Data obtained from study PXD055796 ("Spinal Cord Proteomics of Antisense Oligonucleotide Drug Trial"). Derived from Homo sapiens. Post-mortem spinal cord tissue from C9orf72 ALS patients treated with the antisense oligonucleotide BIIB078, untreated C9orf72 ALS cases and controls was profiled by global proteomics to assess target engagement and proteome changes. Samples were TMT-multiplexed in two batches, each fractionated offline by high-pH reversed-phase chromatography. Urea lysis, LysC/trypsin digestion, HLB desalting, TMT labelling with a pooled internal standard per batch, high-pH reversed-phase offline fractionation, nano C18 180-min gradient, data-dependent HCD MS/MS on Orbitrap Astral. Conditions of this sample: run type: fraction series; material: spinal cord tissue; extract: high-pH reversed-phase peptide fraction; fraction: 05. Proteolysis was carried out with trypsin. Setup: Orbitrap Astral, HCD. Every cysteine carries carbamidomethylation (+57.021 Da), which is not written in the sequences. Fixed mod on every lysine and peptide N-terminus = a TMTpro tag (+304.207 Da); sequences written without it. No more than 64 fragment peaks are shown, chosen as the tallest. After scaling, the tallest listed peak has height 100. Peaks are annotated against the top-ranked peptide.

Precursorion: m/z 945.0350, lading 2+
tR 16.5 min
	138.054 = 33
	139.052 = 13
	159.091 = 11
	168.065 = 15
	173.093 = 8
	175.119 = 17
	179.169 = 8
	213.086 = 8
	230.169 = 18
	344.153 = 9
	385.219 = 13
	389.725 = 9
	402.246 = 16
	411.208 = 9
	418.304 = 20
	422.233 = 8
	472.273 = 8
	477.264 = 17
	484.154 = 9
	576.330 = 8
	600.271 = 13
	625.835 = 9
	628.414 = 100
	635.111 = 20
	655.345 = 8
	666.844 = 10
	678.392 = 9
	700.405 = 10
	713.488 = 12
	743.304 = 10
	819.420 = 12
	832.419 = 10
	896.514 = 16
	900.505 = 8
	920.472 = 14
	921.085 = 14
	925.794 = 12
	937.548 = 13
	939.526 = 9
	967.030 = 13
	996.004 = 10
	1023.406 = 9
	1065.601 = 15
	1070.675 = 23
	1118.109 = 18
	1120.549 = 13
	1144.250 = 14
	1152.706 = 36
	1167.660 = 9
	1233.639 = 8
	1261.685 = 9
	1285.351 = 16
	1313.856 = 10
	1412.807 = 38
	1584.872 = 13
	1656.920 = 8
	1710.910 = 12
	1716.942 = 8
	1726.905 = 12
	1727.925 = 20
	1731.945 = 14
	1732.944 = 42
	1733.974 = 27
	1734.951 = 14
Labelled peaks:
y1	175.119
y4-17	385.219
y4	402.246
b2	477.264
b3	576.330
y6	628.414
b5	819.420
b6	920.472
y11-17	1167.660
y13	1412.807
Possible identities:
1) GDVENTILDILGGLR (99%)
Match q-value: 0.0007
Source protein: GMP reductase 1 (GMPR, P36959)
Residues: 299-313
Neutral mass: 1888.055 Da